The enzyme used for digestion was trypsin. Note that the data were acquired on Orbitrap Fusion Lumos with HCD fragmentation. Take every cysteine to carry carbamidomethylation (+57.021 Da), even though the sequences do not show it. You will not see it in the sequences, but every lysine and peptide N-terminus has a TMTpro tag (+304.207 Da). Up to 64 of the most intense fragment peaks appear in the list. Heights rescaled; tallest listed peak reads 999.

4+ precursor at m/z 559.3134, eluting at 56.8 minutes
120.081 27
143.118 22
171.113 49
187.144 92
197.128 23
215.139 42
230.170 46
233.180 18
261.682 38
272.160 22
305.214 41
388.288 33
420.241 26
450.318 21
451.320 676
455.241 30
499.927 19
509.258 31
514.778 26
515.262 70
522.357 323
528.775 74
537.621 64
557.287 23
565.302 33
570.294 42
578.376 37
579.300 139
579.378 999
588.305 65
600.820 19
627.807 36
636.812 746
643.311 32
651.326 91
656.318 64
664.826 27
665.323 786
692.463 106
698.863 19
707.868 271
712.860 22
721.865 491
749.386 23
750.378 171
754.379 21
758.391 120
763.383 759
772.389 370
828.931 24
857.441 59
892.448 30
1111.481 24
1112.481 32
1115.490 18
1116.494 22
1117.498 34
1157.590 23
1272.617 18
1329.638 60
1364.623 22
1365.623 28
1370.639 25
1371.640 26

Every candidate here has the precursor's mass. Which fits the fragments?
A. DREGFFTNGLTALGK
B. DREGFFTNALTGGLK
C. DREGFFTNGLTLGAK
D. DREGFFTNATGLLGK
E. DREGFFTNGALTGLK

Candidate C, DREGFFTNGLTLGAK. Series b and y, matched ions: 8 for A, 6 for B, 11 for C, 6 for D and 7 for E.

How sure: almost certain
Marked peaks: imm F 120.081; GL-CO internal 143.118; GL internal 171.113; LT-CO internal 187.144; LT-H2O internal 197.128; LT internal 215.139; y2^2 261.682; GLT internal 272.160; tag ion 305.214; b1 420.241; y1 451.320; b5^2 455.241; y2 522.357; b6^2 528.775; b7-H2O^2 570.294; b7^2 579.300; y3 579.378; b8-NH3^2 627.807; b9-NH3^2 656.318; b9^2 664.826; y4 692.463; b10-NH3^2 712.860; b11-NH3^2 763.383; b5-NH3 892.448; b7 1157.590